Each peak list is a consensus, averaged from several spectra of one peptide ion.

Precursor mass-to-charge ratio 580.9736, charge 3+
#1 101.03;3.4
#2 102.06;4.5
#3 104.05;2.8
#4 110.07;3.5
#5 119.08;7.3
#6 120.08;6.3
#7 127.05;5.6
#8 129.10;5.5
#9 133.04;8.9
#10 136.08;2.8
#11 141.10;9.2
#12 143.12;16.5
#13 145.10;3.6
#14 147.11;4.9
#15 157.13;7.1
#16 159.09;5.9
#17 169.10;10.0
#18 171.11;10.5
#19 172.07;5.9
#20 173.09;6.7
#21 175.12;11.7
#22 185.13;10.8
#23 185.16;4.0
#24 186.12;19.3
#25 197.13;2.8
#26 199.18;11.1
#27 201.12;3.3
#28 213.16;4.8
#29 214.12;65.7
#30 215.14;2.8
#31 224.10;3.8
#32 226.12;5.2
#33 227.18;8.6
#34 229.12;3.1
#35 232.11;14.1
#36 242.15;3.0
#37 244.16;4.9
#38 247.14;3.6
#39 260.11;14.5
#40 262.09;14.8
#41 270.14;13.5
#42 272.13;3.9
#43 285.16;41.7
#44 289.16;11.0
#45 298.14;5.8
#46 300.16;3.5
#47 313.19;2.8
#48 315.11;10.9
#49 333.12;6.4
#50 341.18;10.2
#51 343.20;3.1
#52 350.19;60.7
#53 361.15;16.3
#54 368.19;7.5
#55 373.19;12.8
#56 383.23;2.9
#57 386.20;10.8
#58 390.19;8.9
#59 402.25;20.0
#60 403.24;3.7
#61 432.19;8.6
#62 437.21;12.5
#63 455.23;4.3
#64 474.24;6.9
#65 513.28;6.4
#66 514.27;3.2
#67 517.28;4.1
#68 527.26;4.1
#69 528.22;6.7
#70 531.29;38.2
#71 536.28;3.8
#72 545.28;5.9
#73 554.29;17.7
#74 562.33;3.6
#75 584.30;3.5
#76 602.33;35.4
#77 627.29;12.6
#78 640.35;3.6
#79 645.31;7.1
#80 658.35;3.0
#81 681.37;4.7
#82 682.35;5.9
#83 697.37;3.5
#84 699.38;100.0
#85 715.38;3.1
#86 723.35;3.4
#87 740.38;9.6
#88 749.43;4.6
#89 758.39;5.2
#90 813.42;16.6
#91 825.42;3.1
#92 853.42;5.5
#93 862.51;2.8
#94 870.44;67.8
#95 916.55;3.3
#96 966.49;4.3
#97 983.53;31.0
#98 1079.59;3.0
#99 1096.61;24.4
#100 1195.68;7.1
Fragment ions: b1 at 101.03; E immonium at 102.06; C(cam) immonium at 133.04; internal PA-28 at 141.10; internal LG-28 at 143.12; internal AT-28 at 145.10; internal IA-28 at 157.13; internal PA at 169.10; internal LG at 171.11; internal GN at 172.07; internal AT at 173.09; y1 at 175.12; internal IA at 185.13; internal VL-28 at 185.16; a2 at 186.12; internal LL-28 at 199.18; internal VL at 213.16; b2 at 214.12; internal LL at 227.18; internal C[Carbamidomethyl]V-28 at 232.11; internal C[Carbamidomethyl]V at 260.11; internal TC[Carbamidomethyl] at 262.09; y2-17 at 272.13; b3 at 285.16; y2 at 289.16; internal PAE at 298.14; internal ATC[Carbamidomethyl]-18 at 315.11; internal ATC[Carbamidomethyl] at 333.12; y6-18^2 at 341.18; y6^2 at 350.19; internal TC[Carbamidomethyl]V at 361.15; b4-18 at 368.19; internal C[Carbamidomethyl]VL at 373.19; b4 at 386.20; y3 at 402.25; y3 isotope at 403.24; internal ATC[Carbamidomethyl]V at 432.19; internal TC[Carbamidomethyl]VL at 474.24; y4-18 at 513.28; y4 at 531.29; y5 at 602.33; b6-18 at 627.29; b6 at 645.31; y6-18 at 681.37; y6-17 at 682.35; y6 at 699.38; b7-18 at 740.38; b7 at 758.39; y7 at 813.42; y8-17 at 853.42; y8 at 870.44; y9-17 at 966.49; y9 at 983.53; y10-17 at 1079.59; y10 at 1096.61; y11 at 1195.68
Candidate: [Carbamyl]-GIATC[Carbamidomethyl]VLLGNPAEINR (99%)
Modified residues: carbamylation on the N-terminus and carbamidomethylation on C5
Chemical formula: C73H125N23O24S
Bonds covered: 15 of 15
Organism: Escherichia coli
Order not shown by the fragments: none

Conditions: organism=Escherichia coli. Method used for fragmentation: HCD.